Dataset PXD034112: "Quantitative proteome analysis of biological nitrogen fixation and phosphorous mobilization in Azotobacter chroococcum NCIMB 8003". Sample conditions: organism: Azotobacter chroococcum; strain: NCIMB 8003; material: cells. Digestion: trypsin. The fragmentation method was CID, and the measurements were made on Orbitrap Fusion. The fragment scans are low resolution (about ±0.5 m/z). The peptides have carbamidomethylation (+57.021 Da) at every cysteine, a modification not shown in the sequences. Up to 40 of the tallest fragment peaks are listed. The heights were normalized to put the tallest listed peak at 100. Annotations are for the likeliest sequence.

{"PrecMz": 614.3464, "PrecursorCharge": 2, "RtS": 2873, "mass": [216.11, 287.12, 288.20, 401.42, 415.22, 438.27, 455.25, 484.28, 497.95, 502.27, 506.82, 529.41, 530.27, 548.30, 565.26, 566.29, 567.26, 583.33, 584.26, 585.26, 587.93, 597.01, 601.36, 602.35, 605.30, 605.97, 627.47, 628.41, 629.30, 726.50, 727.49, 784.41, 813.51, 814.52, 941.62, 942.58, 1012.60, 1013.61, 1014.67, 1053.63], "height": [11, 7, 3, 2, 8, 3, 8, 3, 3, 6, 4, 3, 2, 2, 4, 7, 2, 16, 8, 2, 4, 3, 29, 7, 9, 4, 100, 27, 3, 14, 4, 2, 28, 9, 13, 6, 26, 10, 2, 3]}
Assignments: y2 288.20, y3 401.42, y5 627.47, y6 726.50, y7 813.51, y8 941.62, y9 1012.60, y9++ 506.82, b2 216.11, b3 287.12, b4 415.22, b5 502.27, b6 601.36, b10 1053.63, b5-H2O 484.28, b6-H2O 583.33, prec-H2O++ 605.30, b6 isotope 602.35, y5 isotope 628.41, y6 isotope 727.49, y7 isotope 814.52, y8 isotope 942.58, y9 isotope 1013.61
Assignment: SQAQSVPELLR
Probability: 0.99
Close rivals: -
Chemical formula: C52H90N16O18 | Calculated monoisotopic mass: 1226.6619 Da | Residues whose order the peaks leave open: S1-Q2, P7-E8